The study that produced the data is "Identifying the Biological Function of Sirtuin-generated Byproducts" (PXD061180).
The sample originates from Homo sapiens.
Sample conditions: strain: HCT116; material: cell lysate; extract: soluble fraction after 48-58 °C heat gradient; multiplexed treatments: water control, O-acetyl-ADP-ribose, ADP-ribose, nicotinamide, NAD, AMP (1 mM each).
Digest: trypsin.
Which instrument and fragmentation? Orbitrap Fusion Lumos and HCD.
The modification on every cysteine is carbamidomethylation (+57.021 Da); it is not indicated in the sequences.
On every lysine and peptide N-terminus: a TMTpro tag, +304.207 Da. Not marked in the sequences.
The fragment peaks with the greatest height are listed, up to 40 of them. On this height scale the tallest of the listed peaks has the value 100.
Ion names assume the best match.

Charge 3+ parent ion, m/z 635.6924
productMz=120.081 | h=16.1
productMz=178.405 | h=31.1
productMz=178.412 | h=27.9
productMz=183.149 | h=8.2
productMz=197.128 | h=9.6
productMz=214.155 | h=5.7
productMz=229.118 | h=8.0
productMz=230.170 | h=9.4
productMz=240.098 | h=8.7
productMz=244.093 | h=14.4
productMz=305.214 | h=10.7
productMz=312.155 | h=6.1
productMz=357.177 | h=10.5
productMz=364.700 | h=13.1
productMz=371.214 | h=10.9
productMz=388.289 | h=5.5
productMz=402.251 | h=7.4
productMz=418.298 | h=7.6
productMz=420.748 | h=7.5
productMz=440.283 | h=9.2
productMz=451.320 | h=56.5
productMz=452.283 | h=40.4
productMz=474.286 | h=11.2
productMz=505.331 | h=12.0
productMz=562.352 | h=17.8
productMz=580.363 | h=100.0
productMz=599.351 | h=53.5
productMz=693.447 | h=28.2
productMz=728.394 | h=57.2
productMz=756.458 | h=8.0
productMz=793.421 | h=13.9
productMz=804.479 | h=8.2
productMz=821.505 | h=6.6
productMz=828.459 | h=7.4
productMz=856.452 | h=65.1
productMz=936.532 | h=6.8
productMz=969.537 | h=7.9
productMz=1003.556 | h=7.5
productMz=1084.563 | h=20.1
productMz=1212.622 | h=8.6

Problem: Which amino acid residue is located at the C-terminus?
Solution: It is lysine (K).

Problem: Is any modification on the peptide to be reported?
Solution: No modifications to list.

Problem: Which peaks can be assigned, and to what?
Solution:
m/z 451.320: y1+
m/z 580.363: y2+
m/z 693.447: y3+
m/z 821.505: y4+
m/z 936.532: y5+
m/z 452.283: b1+
m/z 599.351: b2+
m/z 728.394: b3+
m/z 856.452: b4+
m/z 969.537: b5+
m/z 1084.563: b6+
m/z 1212.622: b7+
m/z 562.352: y2-H2O+
m/z 804.479: y4-NH3+
m/z 402.251: y4-H2O++
m/z 828.459: a4+
m/z 229.118: int. LD
m/z 244.093: int. DQ
m/z 357.177: int. QLD
m/z 120.081: F immonium
m/z 305.214: whole tag

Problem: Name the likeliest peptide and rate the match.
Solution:
- FFEQLDQIEK (prob. 99%)